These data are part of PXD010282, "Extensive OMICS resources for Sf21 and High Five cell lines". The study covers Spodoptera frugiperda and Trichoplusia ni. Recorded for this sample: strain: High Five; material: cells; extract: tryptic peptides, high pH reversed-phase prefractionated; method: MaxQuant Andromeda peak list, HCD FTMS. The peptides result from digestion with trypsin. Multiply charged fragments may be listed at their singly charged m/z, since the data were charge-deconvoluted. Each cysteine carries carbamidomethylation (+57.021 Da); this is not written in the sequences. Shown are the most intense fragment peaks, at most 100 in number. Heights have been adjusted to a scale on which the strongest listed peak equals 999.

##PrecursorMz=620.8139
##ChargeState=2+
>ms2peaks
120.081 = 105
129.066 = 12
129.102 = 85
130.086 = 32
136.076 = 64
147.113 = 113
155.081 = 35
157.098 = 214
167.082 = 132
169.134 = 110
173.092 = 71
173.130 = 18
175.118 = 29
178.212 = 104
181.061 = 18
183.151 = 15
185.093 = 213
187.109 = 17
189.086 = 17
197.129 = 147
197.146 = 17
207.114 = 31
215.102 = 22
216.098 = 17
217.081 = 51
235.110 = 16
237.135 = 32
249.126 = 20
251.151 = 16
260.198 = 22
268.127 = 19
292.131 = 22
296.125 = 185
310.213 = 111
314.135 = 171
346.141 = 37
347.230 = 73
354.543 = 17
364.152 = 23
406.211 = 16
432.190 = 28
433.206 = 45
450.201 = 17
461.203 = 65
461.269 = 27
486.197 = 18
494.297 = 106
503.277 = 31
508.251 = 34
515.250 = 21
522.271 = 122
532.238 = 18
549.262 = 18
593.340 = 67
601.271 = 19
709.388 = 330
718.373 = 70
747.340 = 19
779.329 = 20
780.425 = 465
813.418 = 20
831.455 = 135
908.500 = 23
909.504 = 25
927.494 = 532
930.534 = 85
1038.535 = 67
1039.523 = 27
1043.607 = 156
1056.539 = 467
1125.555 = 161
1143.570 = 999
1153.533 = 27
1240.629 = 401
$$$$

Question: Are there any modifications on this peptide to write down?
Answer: None to report.

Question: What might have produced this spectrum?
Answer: PSEFASQFSLK (confidence 99%)

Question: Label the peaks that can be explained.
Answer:
120.081 → F immonium
129.102 → y1-18
130.086 → y1-17
147.113 → y1
157.098 → a2
167.082 → b2-18
185.093 → b2
189.086 → int. SE-28
207.114 → int. FS-28
216.098 → int. SQ
217.081 → int. SE
235.110 → int. FS
260.198 → y2
296.125 → b3-18
314.135 → b3
346.141 → int. SEF-18
347.230 → y3
364.152 → int. SEF
433.206 → a4
450.201 → int. SQFS
461.203 → b4
494.297 → y4
532.238 → b5
709.388 → y6
747.340 → b7
780.425 → y7
927.494 → y8
1038.535 → y9-18
1056.539 → y9
1125.555 → y10-18
1143.570 → y10
1240.629 → prec

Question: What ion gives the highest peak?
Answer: The peak at m/z 1143.570 is assigned to y10, which represents the last 10 residues (SEFASQFSLK), charge 1+.

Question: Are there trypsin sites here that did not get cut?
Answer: No site was missed.